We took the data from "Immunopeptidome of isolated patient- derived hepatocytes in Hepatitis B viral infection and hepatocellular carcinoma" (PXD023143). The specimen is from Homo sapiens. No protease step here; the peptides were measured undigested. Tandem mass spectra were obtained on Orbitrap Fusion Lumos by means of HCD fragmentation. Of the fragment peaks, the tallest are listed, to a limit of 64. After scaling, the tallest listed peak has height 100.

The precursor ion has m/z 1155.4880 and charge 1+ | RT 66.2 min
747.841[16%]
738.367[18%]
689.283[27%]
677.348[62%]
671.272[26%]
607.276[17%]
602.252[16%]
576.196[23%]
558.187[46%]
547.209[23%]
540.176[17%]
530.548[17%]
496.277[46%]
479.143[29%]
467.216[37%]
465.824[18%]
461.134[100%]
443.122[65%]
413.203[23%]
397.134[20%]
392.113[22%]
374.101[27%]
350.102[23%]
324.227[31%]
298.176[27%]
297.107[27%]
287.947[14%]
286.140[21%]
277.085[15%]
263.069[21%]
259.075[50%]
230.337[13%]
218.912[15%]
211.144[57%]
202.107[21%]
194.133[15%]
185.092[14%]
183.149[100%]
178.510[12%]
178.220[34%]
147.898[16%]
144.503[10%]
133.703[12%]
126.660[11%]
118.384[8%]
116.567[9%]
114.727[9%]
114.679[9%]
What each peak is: y2 at 297.107, y4 at 467.216, y6 at 677.348, b2 at 277.085, b3 at 392.113, b4 at 479.143, b5 at 576.196, b6 at 689.283, b5-H2O at 558.187, b6-H2O at 671.272, b7-CH4SO at 738.367, LGD internal at 286.140, SPI internal at 298.176, PIL internal at 324.227, M(+15.99)DS internal at 350.102, DSPI internal at 413.203, PILGD internal at 496.277
Rank 1: EM(+15.99)DSPILGDY
Assignment confidence: confident, 99%
Modifications: oxidation on M2 | Calculated monoisotopic mass: 1154.4802 Da | Error: +0.5 ppm | Backbone bonds with an ion: 6 of 9 | Source protein: Protein LDOC1 (LDOC1, O95751) | Location: 109-118 | Taxon: Homo sapiens | Stretches of unproven order: E1-M2, L7-G8, D9-Y10